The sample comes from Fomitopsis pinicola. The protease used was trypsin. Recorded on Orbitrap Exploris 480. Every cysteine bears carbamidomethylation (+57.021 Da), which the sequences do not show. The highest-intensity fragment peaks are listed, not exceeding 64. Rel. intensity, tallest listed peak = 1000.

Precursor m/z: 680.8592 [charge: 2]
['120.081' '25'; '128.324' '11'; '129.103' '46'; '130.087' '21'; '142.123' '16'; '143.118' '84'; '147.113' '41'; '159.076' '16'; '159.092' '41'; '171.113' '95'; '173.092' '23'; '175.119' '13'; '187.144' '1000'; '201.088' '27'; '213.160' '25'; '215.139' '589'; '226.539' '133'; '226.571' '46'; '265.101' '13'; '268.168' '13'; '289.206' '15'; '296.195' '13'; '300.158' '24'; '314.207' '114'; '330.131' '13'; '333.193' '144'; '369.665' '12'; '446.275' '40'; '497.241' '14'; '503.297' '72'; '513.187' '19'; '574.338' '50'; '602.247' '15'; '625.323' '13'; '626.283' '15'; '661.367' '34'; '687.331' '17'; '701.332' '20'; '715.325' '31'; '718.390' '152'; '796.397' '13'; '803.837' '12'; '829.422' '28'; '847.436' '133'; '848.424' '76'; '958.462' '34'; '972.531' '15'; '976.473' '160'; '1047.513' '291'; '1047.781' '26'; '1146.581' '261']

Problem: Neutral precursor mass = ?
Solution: In daltons, 1359.704, from (m/z − 1.00728) × 2.

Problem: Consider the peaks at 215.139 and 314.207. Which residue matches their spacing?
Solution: The residue mass of valine (V) is 99.068, which matches the gap of 99.068.

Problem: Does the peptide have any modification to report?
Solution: None.

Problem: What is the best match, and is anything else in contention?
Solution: TIVAEEGSAGLWK 99%

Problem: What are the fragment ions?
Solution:
| m/z | ion |
|---|---|
| 187.14 | a2 |
| 215.14 | b2 |
| 1047.51 | y10 |
| 1146.58 | y11 |
| 976.47 | y9 |
| 718.39 | y7 |
| 333.19 | y2 |
| 847.44 | y8 |
| 314.21 | b3 |
| 171.11 | VA internal |
| 143.12 | VA-CO internal |
| 503.30 | y4 |
| 574.34 | y5 |
| 129.10 | y1-H2O |
| 159.09 | immonium W |
| 147.11 | y1 |
| 446.28 | y3 |
| 661.37 | y6 |
| 958.46 | y9-H2O |
| 829.42 | y8-H2O |
| 201.09 | AE internal |
| 213.16 | IV internal |
| 300.16 | VAE internal |
| 173.09 | AE-CO internal |
| 130.09 | y1-NH3 |
| 159.08 | SA internal |
| 296.20 | b3-H2O |
| 330.13 | AEE internal |
| 625.32 | b6-H2O |